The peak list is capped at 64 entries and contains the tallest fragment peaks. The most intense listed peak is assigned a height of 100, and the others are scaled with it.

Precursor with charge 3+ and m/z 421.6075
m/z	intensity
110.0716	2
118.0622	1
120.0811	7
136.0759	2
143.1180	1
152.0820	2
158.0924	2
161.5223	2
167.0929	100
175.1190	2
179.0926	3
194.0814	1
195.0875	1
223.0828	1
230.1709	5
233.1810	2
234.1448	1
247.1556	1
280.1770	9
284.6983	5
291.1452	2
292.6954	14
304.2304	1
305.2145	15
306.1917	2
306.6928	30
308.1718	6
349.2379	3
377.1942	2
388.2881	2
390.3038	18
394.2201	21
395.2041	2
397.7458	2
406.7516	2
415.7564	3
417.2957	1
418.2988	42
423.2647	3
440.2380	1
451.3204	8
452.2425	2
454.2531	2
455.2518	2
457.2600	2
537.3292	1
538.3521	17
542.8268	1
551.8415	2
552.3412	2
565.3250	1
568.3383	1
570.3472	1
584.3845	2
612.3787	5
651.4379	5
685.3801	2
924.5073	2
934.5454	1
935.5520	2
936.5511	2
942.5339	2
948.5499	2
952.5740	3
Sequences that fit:
1. [+304.2071]-LGHLLHIR (confidence 70%)
2. none of these (confidence 30%)
Marked peaks: 418.2988 [b1] | 306.6928 [b3 2+] | 390.3038 [a1] | 538.3521 [y4] | 305.2145 [cleaved tag] | 308.1718 [int GHL] | 612.3787 [b3] | 175.1190 [y1] | 584.3845 [a3] | 110.0716 [Imm-H] | 158.0924 [y1-NH3]

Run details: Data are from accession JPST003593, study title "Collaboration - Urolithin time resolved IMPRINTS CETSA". Species: Homo sapiens. Sample details: strain: HEK293; material: cells; fraction: 18. Enzyme: trypsin. Fragmentation by HCD; spectra measured on Q Exactive.